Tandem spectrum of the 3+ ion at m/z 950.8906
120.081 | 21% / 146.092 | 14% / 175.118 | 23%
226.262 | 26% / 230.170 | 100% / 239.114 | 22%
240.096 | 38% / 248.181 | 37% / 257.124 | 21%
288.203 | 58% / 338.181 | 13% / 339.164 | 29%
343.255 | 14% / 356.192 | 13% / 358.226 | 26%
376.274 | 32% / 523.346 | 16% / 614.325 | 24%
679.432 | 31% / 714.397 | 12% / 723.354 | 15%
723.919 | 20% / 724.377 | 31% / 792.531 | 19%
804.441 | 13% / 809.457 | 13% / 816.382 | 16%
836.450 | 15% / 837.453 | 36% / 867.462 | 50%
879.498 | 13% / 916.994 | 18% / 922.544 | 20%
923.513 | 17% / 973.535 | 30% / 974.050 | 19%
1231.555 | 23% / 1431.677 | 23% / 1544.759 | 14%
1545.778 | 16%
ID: [+229.1629]-QVQEFLK[+229.1629]DGDDVIIIGVFK[+229.1629]
How sure: 0.99
Chemical formula: C124[13C]12H219N26[15N]3O36
Calculated mass: 2849.6511 Da
Matched intensity: 36%
Bonds covered: 9 of 18
From protein: Protein disulfide-isomerase A4 (PDIA4, P13667)
Protein's organism: Homo sapiens
Measured neutral mass: 2849.650 Da
Fragment annotation:
  376.274 y1
  523.346 y2
  679.432 y4
  358.226 b1
  714.397 b4
  723.919 b8++
  867.462 b11++
  916.994 b12++
  973.535 b13++
  120.081 imm F
  230.170 whole tag

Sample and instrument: Organism(s): Homo sapiens. Sample details: strain: SaOS-2; material: osteosarcoma cells; tmt mix: MST4 overexpression and empty vector control, three replicates each. Proteolytic enzyme: trypsin. Fragmentation: HCD; instrument: Orbitrap Fusion.